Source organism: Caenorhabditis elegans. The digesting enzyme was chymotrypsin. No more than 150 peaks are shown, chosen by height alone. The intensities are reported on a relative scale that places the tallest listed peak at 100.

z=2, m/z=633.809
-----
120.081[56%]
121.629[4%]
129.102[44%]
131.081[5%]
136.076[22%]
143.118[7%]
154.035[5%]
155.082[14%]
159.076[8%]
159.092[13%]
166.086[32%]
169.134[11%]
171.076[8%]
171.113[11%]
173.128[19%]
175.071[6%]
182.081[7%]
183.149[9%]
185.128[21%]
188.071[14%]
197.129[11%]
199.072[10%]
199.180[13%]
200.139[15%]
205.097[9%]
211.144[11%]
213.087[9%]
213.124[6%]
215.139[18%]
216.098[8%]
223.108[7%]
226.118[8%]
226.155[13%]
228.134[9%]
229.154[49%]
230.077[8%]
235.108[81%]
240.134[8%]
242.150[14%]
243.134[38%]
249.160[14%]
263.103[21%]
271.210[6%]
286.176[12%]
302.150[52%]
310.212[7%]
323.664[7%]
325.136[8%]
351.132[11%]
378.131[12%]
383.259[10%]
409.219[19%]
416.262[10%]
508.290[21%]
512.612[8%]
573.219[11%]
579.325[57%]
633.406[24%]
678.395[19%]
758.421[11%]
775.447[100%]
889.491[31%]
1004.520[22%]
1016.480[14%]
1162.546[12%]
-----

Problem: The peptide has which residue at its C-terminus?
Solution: Tyrosine [Y].

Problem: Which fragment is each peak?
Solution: y1 at 182.081, y3 at 409.219, y4 at 508.290, y5 at 579.325, y6 at 678.395, y7 at 775.447, y8 at 889.491, y9 at 1004.520, b2 at 263.103, b3 at 378.131, y7-17 at 758.421, a2 at 235.108, VA-28 internal at 143.118, PV-28 internal at 169.134, VA internal at 171.113, PV internal at 197.129, DN internal at 230.077, AVA internal at 242.150, imm F at 120.081, imm Y at 136.076

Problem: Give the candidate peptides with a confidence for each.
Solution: DFDNPVAVARY (prob. 99%)

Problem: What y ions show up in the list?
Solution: y1, y3, y4, y5, y6, y7, y8 and y9.

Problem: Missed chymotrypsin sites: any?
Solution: The count is 1, after F2.

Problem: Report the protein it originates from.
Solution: Carboxylesterase type B domain-containing protein (cest-9.1, Q93254), residues 356 to 366.

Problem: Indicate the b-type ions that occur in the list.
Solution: b2 and b3.